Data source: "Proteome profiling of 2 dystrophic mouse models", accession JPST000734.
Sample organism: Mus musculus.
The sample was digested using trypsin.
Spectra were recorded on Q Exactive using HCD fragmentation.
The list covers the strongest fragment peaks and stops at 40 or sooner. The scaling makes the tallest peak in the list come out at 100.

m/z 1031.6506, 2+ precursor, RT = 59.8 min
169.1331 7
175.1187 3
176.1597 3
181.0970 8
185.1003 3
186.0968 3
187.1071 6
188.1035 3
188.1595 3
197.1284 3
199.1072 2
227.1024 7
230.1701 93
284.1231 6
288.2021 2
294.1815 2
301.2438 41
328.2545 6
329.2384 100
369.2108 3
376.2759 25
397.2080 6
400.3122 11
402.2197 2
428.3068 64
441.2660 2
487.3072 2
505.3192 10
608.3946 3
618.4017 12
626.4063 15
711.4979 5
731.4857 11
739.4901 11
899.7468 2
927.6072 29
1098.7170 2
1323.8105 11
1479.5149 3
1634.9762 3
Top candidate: [+229.1629]-VVPTLPEGLPVLLEK[+229.1629] (0.99)
Chemical formula: C92[13C]8H170N18[15N]2O25
Monoisotopic mass: 2061.2855 Da
Mass error: +0.6 ppm
Share of listed intensity explained: 90%
Cleavages seen: 9 of 14
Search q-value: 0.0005
Organism: Mus musculus
Order taken from the database: P3-T4, P6-L9, P10-V11
Fragment annotation: 169.13 int(VP-CO), 181.10 int(PT-H2O), 197.13 int(VP), 199.11 int(PT), 227.10 int(PE), 230.17 intact tag, 284.12 int(PEG), 301.24 a1+, 329.24 b1+, 376.28 y1+, 397.21 int(LPEG), 400.31 a2+, 428.31 b2+, 487.31 y2-H2O+, 505.32 y2+, 608.39 b4-H2O+, 618.40 y3+, 626.41 b4+, 711.50 a5+, 731.49 y4+, 739.49 b5+, 927.61 y6+, 1323.81 y10+